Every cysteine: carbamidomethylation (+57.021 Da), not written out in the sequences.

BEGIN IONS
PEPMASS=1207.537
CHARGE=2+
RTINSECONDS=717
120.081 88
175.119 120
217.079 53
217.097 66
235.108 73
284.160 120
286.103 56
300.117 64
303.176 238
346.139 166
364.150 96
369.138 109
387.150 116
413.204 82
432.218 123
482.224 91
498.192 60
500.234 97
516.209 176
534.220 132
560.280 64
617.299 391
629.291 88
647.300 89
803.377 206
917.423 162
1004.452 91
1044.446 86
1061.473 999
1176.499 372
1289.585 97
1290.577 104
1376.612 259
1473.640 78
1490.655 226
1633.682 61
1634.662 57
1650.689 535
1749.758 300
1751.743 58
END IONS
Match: FSESTIVCNSLDGSNWGQEQR - 99%
Molecular formula: C100H152N30O38S; Monoisotopic mass: 2413.0605 Da; Matched intensity: 79%; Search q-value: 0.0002; Precursor neutral mass: 2413.059 Da; Order taken from the database: F1-S2, S4-I6
Interpreted peaks: 1061.473 [y(9)], 1650.689 [y(14)], 617.299 [y(5)], 1176.499 [y(10)], 1749.758 [y(15)], 1376.612 [y(12)], 303.176 [y(2)], 1490.655 [y(13)], 803.377 [y(6)], 346.139 [b(3)-H2O], 917.423 [y(7)], 534.220 [b(5)-H2O], 432.218 [y(3)], 175.119 [y(1)], 1289.585 [y(11)], 364.150 [b(3)], 1004.452 [y(8)], 647.300 [b(6)-H2O], 120.081 [F immonium], 1044.446 [y(9)-NH3], 1473.640 [y(13)-NH3], 235.108 [b(2)], 217.097 [b(2)-H2O], 560.280 [y(4)], 217.079 [int(SE)]

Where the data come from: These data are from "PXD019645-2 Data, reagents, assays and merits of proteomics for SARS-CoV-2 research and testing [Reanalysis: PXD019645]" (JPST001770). Peptides were generated by digestion with trypsin. Acquired on Orbitrap Fusion Lumos.